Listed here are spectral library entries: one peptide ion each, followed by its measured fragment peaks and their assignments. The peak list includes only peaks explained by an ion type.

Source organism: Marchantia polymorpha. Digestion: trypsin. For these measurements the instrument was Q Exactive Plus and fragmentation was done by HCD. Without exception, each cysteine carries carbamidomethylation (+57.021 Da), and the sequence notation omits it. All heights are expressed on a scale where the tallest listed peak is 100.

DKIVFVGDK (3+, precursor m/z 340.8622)
120.081:100 (imm(F));
319.160:66 (y3);
147.112:36 (y1);
418.228:33 (y4);
129.102:32 (y1-H2O);
456.280:25 (b4);
130.086:24 (y1-NH3);
244.128:17 (b2);
262.139:15 (y2);
357.212:14 (b3);
226.118:12 (b2-H2O);
603.348:12 (b5);
339.202:10 (b3-H2O);
565.294:5 (y5);
428.284:5 (a4);
343.197:4 (b6-NH3 2+);
575.351:4 (a5);
213.160:4 (int IV);
185.164:3 (int IV-CO);
438.270:3 (b4-H2O);
145.060:3 (int GD-CO);
301.150:3 (y3-H2O);
209.618:3 (y4 2+);
488.321:3 (int KIVF);
173.055:3 (int GD);
439.255:2 (b4-NH3);
157.097:2 (int VG);
360.227:2 (int IVF);
245.110:2 (y2-NH3);
304.163:2 (int FVG);
227.102:2 (b2-NH3)
Confidence: 99%

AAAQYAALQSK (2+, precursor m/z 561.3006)
780.423:100 (y7);
143.081:74 (b2);
617.360:61 (y6);
200.102:50 (int AQ);
115.087:35 (a2);
546.324:33 (y5);
147.113:29 (y1);
214.118:28 (b3);
445.739:25 (y8-H2O 2+);
234.144:24 (y2);
475.287:22 (y4);
101.071:21 (imm(Q));
891.453:21 (y8-NH3);
362.202:19 (y3);
979.519:18 (y9);
129.102:18 (y1-H2O);
908.479:17 (y8);
342.177:15 (b4);
306.144:11 (int YAA);
345.175:10 (y3-NH3);
271.139:9 (int AAQ);
344.192:8 (y3-H2O);
363.165:8 (int AQY);
505.240:8 (b5);
130.086:7 (y1-NH3);
434.204:6 (int AAQY);
136.075:5 (imm(Y));
481.750:5 (y9-NH3 2+);
242.149:5 (int LQ);
488.211:4 (b5-NH3);
216.134:4 (y2-H2O);
235.107:4 (int YA);
292.128:4 (int QY)
Confidence: 99%

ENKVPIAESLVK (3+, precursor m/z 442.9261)
646.376:100 (y6);
453.245:81 (b4-H2O);
550.297:36 (b5-H2O);
129.102:32 (y1-H2O);
446.297:32 (y4);
575.339:27 (y5);
246.181:23 (y2);
147.113:20 (y1);
471.255:18 (b4);
288.119:17 (int AES);
568.307:14 (b5);
663.382:14 (b6-H2O);
201.087:13 (int AE);
102.055:13 (a1);
354.177:12 (b3-H2O);
401.200:12 (int IAES);
856.514:11 (y8);
130.086:11 (y1-NH3);
759.459:11 (y7);
312.154:9 (int ESL-H2O);
201.123:9 (int SL);
428.758:8 (y8 2+);
270.108:8 (int AES-H2O);
359.265:7 (y3);
330.165:6 (int ESL);
372.187:6 (b3);
226.082:5 (b2-H2O);
228.170:5 (y2-H2O);
173.092:5 (int AE-CO);
275.652:5 (b5-H2O 2+);
734.415:4 (b7-H2O);
628.365:4 (y6-H2O);
173.128:4 (int SL-CO)
Confidence: 99%

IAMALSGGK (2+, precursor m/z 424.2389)
663.348:100 (y7);
147.113:87 (y1);
734.385:85 (y8);
157.133:85 (a2);
185.128:62 (b2);
129.102:61 (y1-H2O);
348.187:52 (y4);
532.308:48 (y6);
130.086:46 (y1-NH3);
461.270:33 (y5);
261.155:29 (y3);
104.053:25 (imm(M));
204.134:13 (y2);
316.168:11 (b3);
258.144:11 (y6-NH3 2+);
716.376:10 (y8-H2O);
274.119:9 (int AMA);
387.205:8 (b4)
Confidence: 99%